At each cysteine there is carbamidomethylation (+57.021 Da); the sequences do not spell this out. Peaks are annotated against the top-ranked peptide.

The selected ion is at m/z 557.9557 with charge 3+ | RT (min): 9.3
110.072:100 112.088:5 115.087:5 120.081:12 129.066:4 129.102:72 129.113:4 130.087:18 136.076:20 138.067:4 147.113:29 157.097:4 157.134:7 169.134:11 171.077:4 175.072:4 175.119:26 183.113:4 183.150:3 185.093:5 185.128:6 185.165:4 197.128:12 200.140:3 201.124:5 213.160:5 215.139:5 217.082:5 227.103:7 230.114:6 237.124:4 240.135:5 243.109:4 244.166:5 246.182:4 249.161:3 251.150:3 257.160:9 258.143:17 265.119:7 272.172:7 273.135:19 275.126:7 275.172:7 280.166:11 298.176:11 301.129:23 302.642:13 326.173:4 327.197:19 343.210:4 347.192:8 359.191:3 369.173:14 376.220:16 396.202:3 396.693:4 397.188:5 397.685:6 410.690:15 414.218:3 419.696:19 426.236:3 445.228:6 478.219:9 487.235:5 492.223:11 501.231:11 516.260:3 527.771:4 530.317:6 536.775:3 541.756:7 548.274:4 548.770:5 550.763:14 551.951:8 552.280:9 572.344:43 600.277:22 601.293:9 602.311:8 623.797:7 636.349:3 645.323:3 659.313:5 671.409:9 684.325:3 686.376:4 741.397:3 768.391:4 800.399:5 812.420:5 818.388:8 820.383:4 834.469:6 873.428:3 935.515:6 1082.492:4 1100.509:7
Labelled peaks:
147.113 → y1
275.172 → y2
376.220 → y3
572.344 → y5
671.409 → y6
834.469 → y7
935.515 → y8
686.376 → y12++
301.129 → b2
414.218 → b3
600.277 → b5
369.173 → b6++
419.696 → b7++
501.231 → b8++
1100.509 → b9
550.763 → b9++
129.102 → y1-H2O
130.087 → y1-NH3
257.160 → y2-H2O
258.143 → y2-NH3
359.191 → y3-NH3
327.197 → y6-H2O++
396.202 → b3-H2O
820.383 → b7-H2O
410.690 → b7-H2O++
492.223 → b8-H2O++
1082.492 → b9-H2O
541.756 → b9-H2O++
273.135 → a2
551.951 → p-H2O+++
552.280 → p-NH3+++
169.134 → int. VP-CO
183.113 → int. VT-H2O
197.128 → int. VP
201.124 → int. VT
230.114 → int. TQ
237.124 → int. TY-CO
265.119 → int. TY
280.166 → int. PVT-H2O
298.176 → int. PVT
426.236 → int. PVTQ
110.072 → imm H
136.076 → imm Y
Ranked matches:
1) HYIGEHTYVPVTQK | confident
Molecular formula: C77H114N20O22
Calculated monoisotopic mass: 1670.8417 Da
Precursor error: +2.2 ppm
Protein's organism: Brachypodium distachyon

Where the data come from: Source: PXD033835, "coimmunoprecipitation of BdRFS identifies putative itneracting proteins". The material is from Brachypodium distachyon. Sample conditions: material: leaf; health: healthy; extract: co-immunoprecipitation eluate, in-gel trypsin digest. Proteins were digested with trypsin. Instrument used: Q Exactive HF. Fragmentation used: HCD.